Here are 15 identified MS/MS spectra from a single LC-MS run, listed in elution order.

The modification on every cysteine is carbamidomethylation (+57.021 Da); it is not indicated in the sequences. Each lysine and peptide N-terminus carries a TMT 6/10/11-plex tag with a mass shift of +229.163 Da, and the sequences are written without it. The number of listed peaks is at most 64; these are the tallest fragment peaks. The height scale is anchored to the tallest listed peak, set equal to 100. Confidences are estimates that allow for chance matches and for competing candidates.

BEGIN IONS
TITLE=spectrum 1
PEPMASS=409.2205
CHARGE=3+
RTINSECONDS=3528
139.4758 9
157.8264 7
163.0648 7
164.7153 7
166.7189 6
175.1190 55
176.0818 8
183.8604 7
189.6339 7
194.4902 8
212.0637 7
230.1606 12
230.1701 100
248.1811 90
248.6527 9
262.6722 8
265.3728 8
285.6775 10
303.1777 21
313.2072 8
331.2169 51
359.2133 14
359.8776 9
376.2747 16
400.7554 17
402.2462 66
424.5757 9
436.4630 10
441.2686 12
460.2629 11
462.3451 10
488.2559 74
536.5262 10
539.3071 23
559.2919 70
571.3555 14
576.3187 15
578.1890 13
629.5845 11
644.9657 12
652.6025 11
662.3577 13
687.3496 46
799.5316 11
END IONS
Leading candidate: EEAQHVQR, 0.99
Modified residues: only the fixed ones
Species: Homo sapiens
Peak identities:
  175.1190 y1
  230.1701 whole tag
  303.1777 y2
  331.2169 a1
  359.2133 b1
  402.2462 y3
  460.2629 a2
  488.2559 b2
  539.3071 y4
  559.2919 b3
  687.3496 b4

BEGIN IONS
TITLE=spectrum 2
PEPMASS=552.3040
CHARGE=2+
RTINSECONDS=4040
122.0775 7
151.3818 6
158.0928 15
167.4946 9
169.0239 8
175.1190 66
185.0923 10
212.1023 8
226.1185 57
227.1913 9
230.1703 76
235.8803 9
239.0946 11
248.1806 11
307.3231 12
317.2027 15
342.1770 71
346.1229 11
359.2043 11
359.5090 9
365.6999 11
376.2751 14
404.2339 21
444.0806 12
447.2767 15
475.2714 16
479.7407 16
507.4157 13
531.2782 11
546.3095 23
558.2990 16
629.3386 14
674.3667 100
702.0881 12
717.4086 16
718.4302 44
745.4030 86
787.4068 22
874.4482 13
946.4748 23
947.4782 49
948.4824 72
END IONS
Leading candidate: SSAAAGAPSR, 0.99
Modified residues: only the fixed ones
Species: Homo sapiens
Peak identities:
  158.0928 y1-NH3
  175.1190 y1
  185.0923 internal PS
  226.1185 internal GAP
  230.1703 whole tag
  317.2027 b1
  342.1770 y3-NH3
  359.2043 y3
  404.2339 b2
  447.2767 a3
  475.2714 b3
  546.3095 b4
  558.2990 y6
  629.3386 y7
  674.3667 b6
  717.4086 a7
  745.4030 b7
  787.4068 y9

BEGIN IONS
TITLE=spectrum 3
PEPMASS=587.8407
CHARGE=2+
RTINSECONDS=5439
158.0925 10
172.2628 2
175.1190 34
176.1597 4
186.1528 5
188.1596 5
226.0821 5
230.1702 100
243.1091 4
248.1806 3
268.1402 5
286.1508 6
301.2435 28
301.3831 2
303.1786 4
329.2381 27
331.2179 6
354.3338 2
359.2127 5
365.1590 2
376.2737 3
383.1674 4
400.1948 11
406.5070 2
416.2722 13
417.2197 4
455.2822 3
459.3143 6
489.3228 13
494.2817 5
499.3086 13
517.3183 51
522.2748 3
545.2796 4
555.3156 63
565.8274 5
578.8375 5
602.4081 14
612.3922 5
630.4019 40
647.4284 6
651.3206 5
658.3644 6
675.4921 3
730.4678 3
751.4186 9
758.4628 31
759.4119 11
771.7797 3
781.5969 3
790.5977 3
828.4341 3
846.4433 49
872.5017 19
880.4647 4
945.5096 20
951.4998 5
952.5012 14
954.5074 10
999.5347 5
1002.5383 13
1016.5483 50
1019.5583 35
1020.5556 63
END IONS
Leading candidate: VSTLQNQR, 0.99
Modified residues: only the fixed ones
Species: Homo sapiens
Peak identities:
  158.0925 y1-NH3
  175.1190 y1
  230.1702 whole tag
  243.1091 internal QN
  286.1508 y2-NH3
  301.2435 a1
  303.1786 y2
  329.2381 b1
  400.1948 y3-NH3
  416.2722 b2
  417.2197 y3
  489.3228 a3
  499.3086 b3-H2O
  517.3183 b3
  545.2796 y4
  578.8375 p-H2O++
  602.4081 a4
  612.3922 b4-H2O
  630.4019 b4
  658.3644 y5
  730.4678 a5
  758.4628 b5
  759.4119 y6
  828.4341 y7-H2O
  846.4433 y7
  872.5017 b6

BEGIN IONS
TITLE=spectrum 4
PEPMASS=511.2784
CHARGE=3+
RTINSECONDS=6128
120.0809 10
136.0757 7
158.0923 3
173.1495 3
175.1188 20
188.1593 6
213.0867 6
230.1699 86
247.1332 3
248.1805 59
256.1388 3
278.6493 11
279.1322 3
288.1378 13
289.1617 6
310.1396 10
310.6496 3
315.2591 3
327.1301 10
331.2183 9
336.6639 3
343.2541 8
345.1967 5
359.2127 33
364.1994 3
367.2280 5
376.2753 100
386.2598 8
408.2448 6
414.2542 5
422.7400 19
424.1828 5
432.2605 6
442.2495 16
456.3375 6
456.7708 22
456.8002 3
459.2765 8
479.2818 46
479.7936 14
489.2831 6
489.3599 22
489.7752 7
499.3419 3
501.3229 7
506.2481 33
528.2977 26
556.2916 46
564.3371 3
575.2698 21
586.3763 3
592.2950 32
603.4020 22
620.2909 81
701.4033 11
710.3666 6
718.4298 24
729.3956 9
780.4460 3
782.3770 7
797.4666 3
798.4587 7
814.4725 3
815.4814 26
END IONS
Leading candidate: EM[+15.9949]NPPDNIK, 0.99
Modified residues: oxidation on M2
Species: Homo sapiens
Peak identities:
  213.0867 internal PD
  230.1699 whole tag
  310.1396 internal PPD
  327.1301 internal PDN
  331.2183 a1
  359.2127 b1
  376.2753 y1
  408.2448 y5++
  424.1828 internal NPPD
  442.2495 b2-CH4SO
  456.7708 y6++
  489.3599 y2
  506.2481 b2
  556.2916 b3-CH4SO
  586.3763 y3-NH3
  592.2950 a3
  603.4020 y3
  620.2909 b3
  701.4033 y4-NH3
  718.4298 y4
  797.4666 y5-H2O
  798.4587 y5-NH3
  815.4814 y5

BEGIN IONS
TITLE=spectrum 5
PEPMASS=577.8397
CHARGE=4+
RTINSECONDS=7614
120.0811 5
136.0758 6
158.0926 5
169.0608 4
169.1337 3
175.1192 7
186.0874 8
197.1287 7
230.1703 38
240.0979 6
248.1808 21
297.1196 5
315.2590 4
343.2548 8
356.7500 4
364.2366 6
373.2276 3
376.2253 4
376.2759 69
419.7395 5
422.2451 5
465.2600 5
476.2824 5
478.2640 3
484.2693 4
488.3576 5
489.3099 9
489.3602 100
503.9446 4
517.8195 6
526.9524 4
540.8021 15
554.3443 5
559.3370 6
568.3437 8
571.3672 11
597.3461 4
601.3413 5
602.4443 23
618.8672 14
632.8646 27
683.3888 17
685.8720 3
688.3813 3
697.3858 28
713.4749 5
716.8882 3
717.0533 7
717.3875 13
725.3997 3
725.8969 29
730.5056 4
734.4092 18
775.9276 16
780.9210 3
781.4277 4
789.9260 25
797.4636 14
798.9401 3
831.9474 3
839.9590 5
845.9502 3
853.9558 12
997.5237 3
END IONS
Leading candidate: IIDRIHGTEEGQQILK, 0.99
Modified residues: only the fixed ones
Species: Homo sapiens
Peak identities:
  158.0926 internal GQ-CO
  186.0874 internal GQ
  230.1703 whole tag
  315.2590 a1
  343.2548 b1
  364.2366 b4++
  376.2759 y1
  422.2451 b9+++
  465.2600 b10+++
  484.2693 b11+++
  489.3099 b6++
  489.3602 y2
  517.8195 b7++
  526.9524 b12+++
  559.3370 b8-H2O++
  568.3437 b8++
  571.3672 b3
  602.4443 y3
  632.8646 b9++
  688.3813 b10-H2O++
  697.3858 b10++
  713.4749 y4-NH3
  716.8882 b11-H2O++
  717.3875 b11-NH3++
  725.8969 b11++
  730.5056 y4
  780.9210 b12-H2O++
  781.4277 b12-H2O++ 13C
  789.9260 b12++
  853.9558 b13++

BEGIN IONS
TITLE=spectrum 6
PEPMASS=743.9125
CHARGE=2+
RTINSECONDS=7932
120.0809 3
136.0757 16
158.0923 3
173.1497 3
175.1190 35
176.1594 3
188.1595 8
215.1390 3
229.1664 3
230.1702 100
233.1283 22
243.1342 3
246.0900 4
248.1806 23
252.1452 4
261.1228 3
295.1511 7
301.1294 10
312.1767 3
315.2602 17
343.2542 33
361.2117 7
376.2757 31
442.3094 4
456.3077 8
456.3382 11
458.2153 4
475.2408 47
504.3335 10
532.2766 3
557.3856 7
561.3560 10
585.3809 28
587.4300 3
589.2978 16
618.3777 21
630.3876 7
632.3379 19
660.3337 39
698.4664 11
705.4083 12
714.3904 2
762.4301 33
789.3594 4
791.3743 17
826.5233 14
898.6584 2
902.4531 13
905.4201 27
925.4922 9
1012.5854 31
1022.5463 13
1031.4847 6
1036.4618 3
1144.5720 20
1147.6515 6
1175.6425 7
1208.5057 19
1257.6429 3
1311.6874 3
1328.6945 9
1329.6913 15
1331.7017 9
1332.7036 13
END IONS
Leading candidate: LLEIQADYHR, 0.99
Modified residues: only the fixed ones
Peak identities:
  136.0757 immonium Y
  158.0923 y1-NH3
  175.1190 y1
  230.1702 whole tag
  295.1511 y2-NH3
  312.1767 y2
  315.2602 a1
  343.2542 b1
  456.3382 b2
  458.2153 y3-NH3
  475.2408 y3
  557.3856 a3
  585.3809 b3
  698.4664 b4
  789.3594 y6
  826.5233 b5
  902.4531 y7
  1012.5854 b7
  1031.4847 y8
  1144.5720 y9
  1147.6515 a8
  1175.6425 b8
Probably mixed in: MGGGGAMNMGDPYGSGGQK [z=3] - y1 376.2757, y2 504.3335, b4 532.2766, y3 561.3560, b5 589.2978, y4 618.3777, b6 660.3337, y5 705.4083, y6 762.4301, b7 791.3743, b8 905.4201, y7 925.4922, y8 1022.5463, b9 1036.4618, b11 1208.5057

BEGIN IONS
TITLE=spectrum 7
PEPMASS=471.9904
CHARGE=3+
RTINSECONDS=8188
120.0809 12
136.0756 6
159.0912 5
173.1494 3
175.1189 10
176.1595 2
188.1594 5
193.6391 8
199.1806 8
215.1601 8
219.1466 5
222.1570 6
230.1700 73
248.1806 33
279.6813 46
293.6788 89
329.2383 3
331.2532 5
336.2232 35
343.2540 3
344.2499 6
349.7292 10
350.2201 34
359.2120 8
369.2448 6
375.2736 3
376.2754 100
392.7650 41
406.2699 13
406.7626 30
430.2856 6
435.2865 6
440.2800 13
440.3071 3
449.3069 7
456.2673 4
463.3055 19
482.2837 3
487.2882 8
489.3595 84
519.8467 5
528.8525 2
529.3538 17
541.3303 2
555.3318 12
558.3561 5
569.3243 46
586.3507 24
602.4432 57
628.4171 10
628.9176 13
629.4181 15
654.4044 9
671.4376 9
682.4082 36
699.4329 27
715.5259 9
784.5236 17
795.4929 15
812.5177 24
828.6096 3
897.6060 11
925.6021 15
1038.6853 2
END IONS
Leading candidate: RAELILLK, 0.99
Modified residues: only the fixed ones
Species: Homo sapiens
Peak identities:
  193.6391 b1++
  230.1700 whole tag
  293.6788 b3++
  350.2201 b4++
  376.2754 y1
  406.7626 b5++
  440.2800 b2-NH3
  463.3055 b6++
  489.3595 y2
  519.8467 b7++
  558.3561 a3
  569.3243 b3-NH3
  586.3507 b3
  602.4432 y3
  671.4376 a4
  682.4082 b4-NH3
  699.4329 b4
  715.5259 y4
  784.5236 a5
  795.4929 b5-NH3
  812.5177 b5
  828.6096 y5
  897.6060 a6
  925.6021 b6
  1038.6853 b7

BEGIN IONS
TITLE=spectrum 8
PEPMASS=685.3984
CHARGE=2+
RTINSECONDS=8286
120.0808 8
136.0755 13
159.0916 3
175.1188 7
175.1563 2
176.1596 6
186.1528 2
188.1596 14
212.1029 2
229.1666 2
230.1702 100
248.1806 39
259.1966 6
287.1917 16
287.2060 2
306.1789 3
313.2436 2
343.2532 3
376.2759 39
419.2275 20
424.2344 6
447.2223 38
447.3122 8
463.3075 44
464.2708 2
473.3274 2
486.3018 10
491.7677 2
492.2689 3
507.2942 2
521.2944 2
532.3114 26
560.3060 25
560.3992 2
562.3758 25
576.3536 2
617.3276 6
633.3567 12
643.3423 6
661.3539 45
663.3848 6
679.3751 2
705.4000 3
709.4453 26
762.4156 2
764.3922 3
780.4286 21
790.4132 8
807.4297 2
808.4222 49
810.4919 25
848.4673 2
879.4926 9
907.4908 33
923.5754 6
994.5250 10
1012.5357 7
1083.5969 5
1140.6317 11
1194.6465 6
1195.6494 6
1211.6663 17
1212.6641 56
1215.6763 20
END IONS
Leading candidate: GCLTFVSK, 0.99
Modified residues: only the fixed ones
Species: Homo sapiens
Peak identities:
  120.0808 immonium F
  230.1702 whole tag
  259.1966 a1
  287.1917 b1
  376.2759 y1
  419.2275 a2
  447.2223 b2
  463.3075 y2
  532.3114 a3
  560.3060 b3
  562.3758 y3
  633.3567 a4
  643.3423 b4-H2O
  661.3539 b4
  709.4453 y4
  780.4286 a5
  790.4132 b5-H2O
  808.4222 b5
  810.4919 y5
  879.4926 a6
  907.4908 b6
  923.5754 y6
  994.5250 b7
  1083.5969 y7

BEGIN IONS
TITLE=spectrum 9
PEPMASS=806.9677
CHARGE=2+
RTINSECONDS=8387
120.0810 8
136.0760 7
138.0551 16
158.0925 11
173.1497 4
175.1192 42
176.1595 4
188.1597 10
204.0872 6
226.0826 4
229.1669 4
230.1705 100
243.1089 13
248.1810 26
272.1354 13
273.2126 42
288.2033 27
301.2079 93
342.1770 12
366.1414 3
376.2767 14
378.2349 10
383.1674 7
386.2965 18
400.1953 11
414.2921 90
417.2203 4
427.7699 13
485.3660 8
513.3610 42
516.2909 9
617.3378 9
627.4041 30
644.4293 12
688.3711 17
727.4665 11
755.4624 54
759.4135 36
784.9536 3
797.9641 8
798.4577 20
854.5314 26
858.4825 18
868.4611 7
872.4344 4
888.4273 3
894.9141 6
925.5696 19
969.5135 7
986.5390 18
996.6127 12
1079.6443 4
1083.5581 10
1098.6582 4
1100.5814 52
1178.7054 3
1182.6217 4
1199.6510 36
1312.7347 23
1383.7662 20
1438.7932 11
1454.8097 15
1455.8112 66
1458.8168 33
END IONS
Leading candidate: ALVNQVAATVQNR, 0.99
Modified residues: only the fixed ones
Species: Homo sapiens
Peak identities:
  158.0925 y1-NH3
  175.1192 y1
  230.1705 whole tag
  243.1089 internal NQ
  272.1354 y2-NH3
  273.2126 a1
  301.2079 b1
  342.1770 internal VNQ
  386.2965 a2
  400.1953 y3-NH3
  414.2921 b2
  417.2203 y3
  485.3660 a3
  513.3610 b3
  516.2909 y4
  617.3378 y5
  627.4041 b4
  688.3711 y6
  727.4665 a5
  755.4624 b5
  759.4135 y7
  797.9641 p-H2O++
  798.4577 p-NH3++
  854.5314 b6
  858.4825 y8
  925.5696 b7
  969.5135 y9-NH3
  986.5390 y9
  996.6127 b8
  1079.6443 b9-H2O
  1083.5581 y10-NH3
  1100.5814 y10
  1178.7054 b10-H2O
  1182.6217 y11-NH3
  1199.6510 y11
  1312.7347 y12

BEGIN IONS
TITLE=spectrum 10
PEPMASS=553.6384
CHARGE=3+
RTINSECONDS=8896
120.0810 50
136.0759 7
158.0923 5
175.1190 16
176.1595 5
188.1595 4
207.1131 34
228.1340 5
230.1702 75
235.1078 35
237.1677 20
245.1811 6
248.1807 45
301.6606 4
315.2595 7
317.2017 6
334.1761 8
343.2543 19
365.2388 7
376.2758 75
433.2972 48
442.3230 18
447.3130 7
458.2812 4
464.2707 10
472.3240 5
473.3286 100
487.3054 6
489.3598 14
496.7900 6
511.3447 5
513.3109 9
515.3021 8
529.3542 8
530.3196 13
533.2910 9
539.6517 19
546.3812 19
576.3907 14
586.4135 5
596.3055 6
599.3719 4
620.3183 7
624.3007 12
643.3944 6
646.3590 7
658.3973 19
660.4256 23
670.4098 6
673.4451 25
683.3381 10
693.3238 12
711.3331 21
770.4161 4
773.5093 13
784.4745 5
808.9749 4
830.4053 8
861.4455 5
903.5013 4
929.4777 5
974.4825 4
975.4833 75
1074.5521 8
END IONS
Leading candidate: SFCSFQPSLK, 0.99
Modified residues: only the fixed ones
Species: Homo sapiens
Peak identities:
  120.0810 immonium F
  230.1702 whole tag
  245.1811 y2++
  317.2017 b1
  376.2758 y1
  464.2707 b2
  489.3598 y2
  576.3907 y3
  596.3055 a3
  624.3007 b3
  673.4451 y4
  683.3381 a4
  693.3238 b4-H2O
  711.3331 b4
  784.4745 y5-NH3

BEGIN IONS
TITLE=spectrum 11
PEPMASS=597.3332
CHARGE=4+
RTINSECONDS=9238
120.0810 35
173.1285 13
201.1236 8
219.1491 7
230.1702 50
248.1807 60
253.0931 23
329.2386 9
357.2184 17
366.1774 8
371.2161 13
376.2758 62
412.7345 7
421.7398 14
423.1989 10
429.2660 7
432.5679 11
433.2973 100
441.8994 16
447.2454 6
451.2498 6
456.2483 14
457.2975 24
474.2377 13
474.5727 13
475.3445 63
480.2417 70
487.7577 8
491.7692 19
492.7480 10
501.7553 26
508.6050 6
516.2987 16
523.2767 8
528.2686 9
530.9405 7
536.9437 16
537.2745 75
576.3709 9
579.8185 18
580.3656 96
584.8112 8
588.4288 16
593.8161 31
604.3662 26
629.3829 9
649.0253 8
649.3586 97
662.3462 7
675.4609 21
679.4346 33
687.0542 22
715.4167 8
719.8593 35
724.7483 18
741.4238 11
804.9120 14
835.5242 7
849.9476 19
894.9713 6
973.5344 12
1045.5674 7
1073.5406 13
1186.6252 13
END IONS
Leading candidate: VQFHTCAIHDLGVVFGK, 0.99
Modified residues: only the fixed ones
Species: Homo sapiens
Peak identities:
  120.0810 immonium F
  230.1702 whole tag
  253.0931 internal HD
  329.2386 b1
  366.1774 internal IHD
  371.2161 b4++
  376.2758 y1
  412.7345 b5-H2O++
  421.7398 b5++
  423.1989 internal HDLG
  433.2973 y2
  441.8994 b9+++
  457.2975 b2
  480.2417 b10+++
  492.7480 b6-H2O++
  501.7553 b6++
  528.2686 b7-H2O++
  536.9437 b12+++
  537.2745 b7++
  576.3709 a3
  580.3656 y3
  584.8112 b8-H2O++
  593.8161 b8++
  604.3662 b3
  662.3462 b9++
  679.4346 y4
  719.8593 b10++
  741.4238 b4
  804.9120 b12++
  835.5242 y6
  894.9713 b14-H2O++
  1073.5406 b7
  1186.6252 b8

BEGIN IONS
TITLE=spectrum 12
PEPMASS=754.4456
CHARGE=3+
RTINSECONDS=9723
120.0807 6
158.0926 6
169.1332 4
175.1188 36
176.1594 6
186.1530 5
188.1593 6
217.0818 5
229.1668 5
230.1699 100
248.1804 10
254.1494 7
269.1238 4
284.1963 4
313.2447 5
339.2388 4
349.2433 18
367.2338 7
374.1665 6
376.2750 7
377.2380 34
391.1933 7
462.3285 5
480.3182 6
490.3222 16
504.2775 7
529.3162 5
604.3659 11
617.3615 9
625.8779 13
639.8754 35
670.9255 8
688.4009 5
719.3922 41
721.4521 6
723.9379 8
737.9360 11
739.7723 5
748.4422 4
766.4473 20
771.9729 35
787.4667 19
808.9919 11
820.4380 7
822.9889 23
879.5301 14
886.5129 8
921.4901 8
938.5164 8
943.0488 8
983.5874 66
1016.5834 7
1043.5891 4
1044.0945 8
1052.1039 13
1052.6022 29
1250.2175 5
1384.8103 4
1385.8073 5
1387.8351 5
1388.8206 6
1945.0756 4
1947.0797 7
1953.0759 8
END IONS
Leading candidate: FLNDTTKPVGLLLSER, 0.99
Modified residues: only the fixed ones
Species: Homo sapiens
Peak identities:
  120.0807 immonium F
  158.0926 y1-NH3
  175.1188 y1
  217.0818 internal DT
  230.1699 whole tag
  254.1494 internal PVG
  284.1963 internal GLL
  349.2433 a1
  367.2338 internal PVGL
  374.1665 y3-NH3
  377.2380 b1
  391.1933 y3
  462.3285 a2
  480.3182 internal PVGLL
  490.3222 b2
  504.2775 y4
  604.3659 b3
  617.3615 y5
  639.8754 b7++
  670.9255 y10++
  688.4009 b8++
  719.3922 b4
  721.4521 y11++
  737.9360 b9++
  748.4422 p-H2O+++
  766.4473 b10++
  771.9729 y12++
  787.4667 y7
  820.4380 b5
  822.9889 b11++
  879.5301 b12++
  886.5129 y14++
  921.4901 b6
  943.0488 y15++
  983.5874 y9

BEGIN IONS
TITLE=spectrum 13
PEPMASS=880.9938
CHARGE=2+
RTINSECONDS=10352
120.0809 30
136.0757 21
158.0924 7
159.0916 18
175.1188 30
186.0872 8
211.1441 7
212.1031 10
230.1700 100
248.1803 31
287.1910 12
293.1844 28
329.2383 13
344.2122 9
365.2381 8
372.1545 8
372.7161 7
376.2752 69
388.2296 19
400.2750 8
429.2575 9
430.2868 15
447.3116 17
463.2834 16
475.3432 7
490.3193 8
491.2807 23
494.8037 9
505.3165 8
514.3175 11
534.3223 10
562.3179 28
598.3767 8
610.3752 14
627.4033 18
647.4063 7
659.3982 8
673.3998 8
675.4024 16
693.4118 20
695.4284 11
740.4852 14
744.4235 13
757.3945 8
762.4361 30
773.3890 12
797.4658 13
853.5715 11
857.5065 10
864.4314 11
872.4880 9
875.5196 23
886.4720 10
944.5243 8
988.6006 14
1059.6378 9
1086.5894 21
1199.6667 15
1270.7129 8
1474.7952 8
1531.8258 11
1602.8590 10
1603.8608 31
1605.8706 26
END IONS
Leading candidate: GGFALSLLANAEAAAR, 0.99
Modified residues: only the fixed ones
Species: Homo sapiens
Peak identities:
  120.0809 immonium F
  158.0924 y1-NH3
  175.1188 y1
  230.1700 whole tag
  287.1910 b1
  344.2122 b2
  388.2296 y4
  463.2834 a3
  491.2807 b3
  534.3223 a4
  562.3179 b4
  647.4063 a5
  675.4024 b5
  744.4235 b6-H2O
  762.4361 b6
  773.3890 y8
  857.5065 b7-H2O
  872.4880 p-NH3++
  875.5196 b7
  886.4720 y9
  988.6006 b8
  1059.6378 b9
  1086.5894 y11
  1199.6667 y12
  1270.7129 y13
  1474.7952 y15

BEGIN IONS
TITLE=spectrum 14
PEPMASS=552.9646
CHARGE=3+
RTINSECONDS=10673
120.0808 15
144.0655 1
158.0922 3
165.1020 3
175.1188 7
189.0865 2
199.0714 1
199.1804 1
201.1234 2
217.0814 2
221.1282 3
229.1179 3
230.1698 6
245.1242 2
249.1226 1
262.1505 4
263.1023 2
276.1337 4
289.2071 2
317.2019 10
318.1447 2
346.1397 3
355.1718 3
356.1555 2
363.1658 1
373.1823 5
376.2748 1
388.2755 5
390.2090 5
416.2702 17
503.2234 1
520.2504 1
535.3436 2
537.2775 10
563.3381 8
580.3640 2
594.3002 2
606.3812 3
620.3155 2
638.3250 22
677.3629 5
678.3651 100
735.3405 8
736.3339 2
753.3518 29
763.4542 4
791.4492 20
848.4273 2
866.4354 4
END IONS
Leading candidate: SVFDLIDTFQSR, 0.99
Modified residues: only the fixed ones
Species: Homo sapiens
Peak identities:
  120.0808 immonium F
  158.0922 y1-NH3
  175.1188 y1
  189.0865 internal DT-CO
  199.0714 internal DT-H2O
  201.1234 internal DL-CO
  217.0814 internal DT
  221.1282 internal TF-CO
  229.1179 internal DL
  230.1698 whole tag
  245.1242 y2-NH3
  249.1226 internal TF
  262.1505 y2
  263.1023 internal FD
  276.1337 internal FQ
  289.2071 a1
  317.2019 b1
  363.1658 internal FQS
  373.1823 y3-NH3
  388.2755 a2
  390.2090 y3
  416.2702 b2
  520.2504 y4-NH3
  535.3436 a3
  537.2775 y4
  563.3381 b3
  620.3155 y5-H2O
  638.3250 y5
  678.3651 b4
  735.3405 y6-H2O
  753.3518 y6
  763.4542 a5
  791.4492 b5
  848.4273 y7-H2O
  866.4354 y7

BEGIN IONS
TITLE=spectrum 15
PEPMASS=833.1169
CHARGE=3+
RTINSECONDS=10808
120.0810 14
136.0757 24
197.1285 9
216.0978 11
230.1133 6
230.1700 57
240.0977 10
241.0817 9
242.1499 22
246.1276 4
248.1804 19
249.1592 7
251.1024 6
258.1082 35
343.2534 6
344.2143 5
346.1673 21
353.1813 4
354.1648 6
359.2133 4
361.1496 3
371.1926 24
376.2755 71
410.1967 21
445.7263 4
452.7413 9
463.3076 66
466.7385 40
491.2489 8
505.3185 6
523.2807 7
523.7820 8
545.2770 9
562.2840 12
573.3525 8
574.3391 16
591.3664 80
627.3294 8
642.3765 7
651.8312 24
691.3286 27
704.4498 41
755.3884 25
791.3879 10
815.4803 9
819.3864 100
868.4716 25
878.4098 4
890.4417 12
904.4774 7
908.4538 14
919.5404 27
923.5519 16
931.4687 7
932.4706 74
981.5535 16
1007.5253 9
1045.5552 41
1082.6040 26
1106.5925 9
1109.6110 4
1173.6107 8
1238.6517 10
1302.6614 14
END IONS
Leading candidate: NM[+15.9949]AEQIIQEIYSQIQSK, 0.99
Modified residues: oxidation on M2
Species: Homo sapiens
Peak identities:
  136.0757 immonium Y
  216.0978 internal SQ
  230.1133 internal EQ-CO
  230.1700 whole tag
  240.0977 internal EQ-H2O
  242.1499 internal QI
  251.1024 internal YS
  258.1082 internal EQ
  344.2143 b1
  353.1813 internal EQI-H2O
  371.1926 internal EQI
  376.2755 y1
  463.3076 y2
  491.2489 b2
  562.2840 b3
  573.3525 y3-H2O
  574.3391 y3-NH3
  591.3664 y3
  627.3294 b4-CH4SO
  691.3286 b4
  704.4498 y4
  755.3884 b5-CH4SO
  791.3879 a5
  815.4803 y5-NH3
  819.3864 b5
  868.4716 b6-CH4SO
  904.4774 a6
  919.5404 y6
  932.4706 b6
  981.5535 b7-CH4SO
  1045.5552 b7
  1082.6040 y7
  1109.6110 b8-CH4SO
  1173.6107 b8
  1238.6517 b9-CH4SO
  1302.6614 b9

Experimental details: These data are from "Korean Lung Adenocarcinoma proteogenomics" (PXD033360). Sample origin: Homo sapiens. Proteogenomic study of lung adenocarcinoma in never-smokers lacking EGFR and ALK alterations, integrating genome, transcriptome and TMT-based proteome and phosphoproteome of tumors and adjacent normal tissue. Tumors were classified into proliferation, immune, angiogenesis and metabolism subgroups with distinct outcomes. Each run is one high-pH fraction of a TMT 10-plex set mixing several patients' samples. Sample conditions: material: lung tissue; clinical group: never-smoker lung adenocarcinoma without EGFR or ALK alteration; extract: tryptic peptides, high-pH reversed-phase fraction, global proteome; fraction: 21. Proteins were cut into peptides with trypsin. Measured on Q Exactive (HCD).